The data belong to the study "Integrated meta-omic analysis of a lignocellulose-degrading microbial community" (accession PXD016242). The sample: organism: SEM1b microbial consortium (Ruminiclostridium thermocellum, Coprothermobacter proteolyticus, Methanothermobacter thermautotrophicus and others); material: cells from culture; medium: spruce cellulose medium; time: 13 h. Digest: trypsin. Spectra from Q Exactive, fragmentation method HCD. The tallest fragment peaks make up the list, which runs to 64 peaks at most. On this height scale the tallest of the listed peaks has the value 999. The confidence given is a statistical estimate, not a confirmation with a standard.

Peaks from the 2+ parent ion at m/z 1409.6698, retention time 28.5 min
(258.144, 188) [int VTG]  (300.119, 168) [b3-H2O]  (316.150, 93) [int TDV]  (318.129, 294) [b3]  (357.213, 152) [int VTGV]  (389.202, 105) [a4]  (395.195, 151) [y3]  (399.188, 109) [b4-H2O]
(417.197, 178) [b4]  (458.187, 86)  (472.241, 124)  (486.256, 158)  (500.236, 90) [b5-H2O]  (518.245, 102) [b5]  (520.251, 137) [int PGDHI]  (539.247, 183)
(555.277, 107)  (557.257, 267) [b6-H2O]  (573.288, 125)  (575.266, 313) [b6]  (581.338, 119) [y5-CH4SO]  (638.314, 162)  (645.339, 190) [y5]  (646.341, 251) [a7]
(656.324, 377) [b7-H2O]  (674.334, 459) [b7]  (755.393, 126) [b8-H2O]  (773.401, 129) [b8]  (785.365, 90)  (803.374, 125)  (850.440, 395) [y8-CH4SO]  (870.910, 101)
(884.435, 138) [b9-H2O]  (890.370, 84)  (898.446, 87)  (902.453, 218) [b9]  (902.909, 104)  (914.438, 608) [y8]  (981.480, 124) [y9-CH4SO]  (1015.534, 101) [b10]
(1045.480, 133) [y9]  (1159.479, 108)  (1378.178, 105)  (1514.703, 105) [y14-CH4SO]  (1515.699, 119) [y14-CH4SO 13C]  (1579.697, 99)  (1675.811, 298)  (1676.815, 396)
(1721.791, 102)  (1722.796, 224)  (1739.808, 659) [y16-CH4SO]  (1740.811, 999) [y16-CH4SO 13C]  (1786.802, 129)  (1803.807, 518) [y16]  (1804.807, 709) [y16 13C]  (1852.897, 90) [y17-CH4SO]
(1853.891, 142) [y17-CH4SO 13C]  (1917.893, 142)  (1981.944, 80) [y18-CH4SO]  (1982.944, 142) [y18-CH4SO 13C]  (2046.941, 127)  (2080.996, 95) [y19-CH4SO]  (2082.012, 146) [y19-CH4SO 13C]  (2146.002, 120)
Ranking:
1. TTDVTGVVELPQGTEM[Oxidation]VMPGDHITM[Oxidation]K, probability 90%
Molecular formula: C118H196N30O43S3; Theoretical neutral mass: 2817.3235 Da; Explained intensity: 74%; Backbone bonds with an ion: 12 of 25; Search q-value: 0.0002; Order not shown by the fragments: T1-D3, P11-V17, P19-D21, H22-I23, T24-K26